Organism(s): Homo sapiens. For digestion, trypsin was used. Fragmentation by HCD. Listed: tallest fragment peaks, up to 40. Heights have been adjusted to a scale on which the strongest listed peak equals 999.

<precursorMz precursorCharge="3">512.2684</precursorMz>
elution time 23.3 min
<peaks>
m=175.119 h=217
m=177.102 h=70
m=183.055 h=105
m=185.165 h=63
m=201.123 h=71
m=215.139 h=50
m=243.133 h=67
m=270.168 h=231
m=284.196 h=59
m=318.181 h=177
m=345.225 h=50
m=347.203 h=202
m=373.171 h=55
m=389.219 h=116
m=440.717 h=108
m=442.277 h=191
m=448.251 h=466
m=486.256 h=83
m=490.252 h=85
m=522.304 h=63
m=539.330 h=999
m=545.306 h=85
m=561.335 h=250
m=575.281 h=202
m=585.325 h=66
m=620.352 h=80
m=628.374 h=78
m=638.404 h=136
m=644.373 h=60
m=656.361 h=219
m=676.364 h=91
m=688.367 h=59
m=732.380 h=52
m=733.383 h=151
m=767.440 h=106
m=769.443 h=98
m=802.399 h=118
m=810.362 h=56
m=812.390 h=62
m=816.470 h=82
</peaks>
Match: (ac)-FKAADLNGDLTATR
Confidence in the match: confident
Chemical formula: C66H107N19O23
Calculated mass: 1533.7787 Da
Explained intensity: 35%
Bonds covered: 10 of 13
Species: Homo sapiens
Order not shown by the fragments: F1-K2, A4-D5, A12-T13
Ions assigned: y1 175.119 | b2 318.181 | y3 347.203 | b3 389.219 | y4 448.251 | y5 561.335 | b5 575.281 | y6 676.364 | b6 688.367 | y7 733.383